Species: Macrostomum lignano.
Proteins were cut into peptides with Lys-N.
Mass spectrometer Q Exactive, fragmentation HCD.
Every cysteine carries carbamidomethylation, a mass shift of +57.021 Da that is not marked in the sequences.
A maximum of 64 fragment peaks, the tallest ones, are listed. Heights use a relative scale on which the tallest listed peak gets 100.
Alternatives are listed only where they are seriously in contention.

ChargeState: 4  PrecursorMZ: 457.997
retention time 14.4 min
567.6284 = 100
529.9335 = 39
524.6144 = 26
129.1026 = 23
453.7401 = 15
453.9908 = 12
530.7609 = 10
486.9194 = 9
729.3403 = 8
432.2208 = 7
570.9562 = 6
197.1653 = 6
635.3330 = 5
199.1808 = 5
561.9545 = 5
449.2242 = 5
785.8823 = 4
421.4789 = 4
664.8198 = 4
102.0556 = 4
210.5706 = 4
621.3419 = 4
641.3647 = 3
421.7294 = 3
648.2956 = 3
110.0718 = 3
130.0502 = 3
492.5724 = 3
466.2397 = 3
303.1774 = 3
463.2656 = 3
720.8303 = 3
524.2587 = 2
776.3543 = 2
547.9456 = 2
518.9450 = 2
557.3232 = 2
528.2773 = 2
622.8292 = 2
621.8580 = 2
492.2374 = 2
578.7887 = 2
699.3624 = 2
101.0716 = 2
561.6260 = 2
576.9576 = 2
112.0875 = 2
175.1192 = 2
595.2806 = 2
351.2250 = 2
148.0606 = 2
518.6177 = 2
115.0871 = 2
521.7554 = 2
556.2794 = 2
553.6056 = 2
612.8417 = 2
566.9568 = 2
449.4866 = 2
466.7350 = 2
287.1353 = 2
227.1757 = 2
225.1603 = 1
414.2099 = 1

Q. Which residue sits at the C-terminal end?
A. E (glutamate).

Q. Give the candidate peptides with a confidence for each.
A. KLLEREQRQSEQRE (99%)

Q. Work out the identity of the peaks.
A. immonium Q (101.0716) | immonium E (102.0556) | immonium R-NH3 (112.0875) | y1-H2O (130.0502) | y1 (148.0606) | int. LL-CO (199.1808) | b2-NH3 (225.1603) | int. LL (227.1757) | y2-NH3 (287.1353) | y3-H2O (414.2099) | y3 (432.2208) | y10^3 (449.2242) | p-NH3^4 (453.7401) | p-NH3^4 M+1 (453.9908) | y7^2 (466.7350) | y11^3 (492.2374) | y11^3 M+1 (492.5724) | y8-H2O^2 (521.7554) | int. LERE (528.2773) | y12^3 (529.9335) | y8^2 (530.7609) | y13^3 (567.6284) | y9^2 (595.2806) | y5 (648.2956) | y10-NH3^2 (664.8198) | y11-NH3^2 (729.3403) | y6 (776.3543) | y12-NH3^2 (785.8823)

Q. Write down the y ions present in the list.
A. y1, y3, y5, y6, y7, y8, y9, y10, y11, y12 and y13.

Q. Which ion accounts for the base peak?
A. Ion y13^3 is the peak at m/z 567.6284: the last 13 residues (LLEREQRQSEQRE), charge 3+.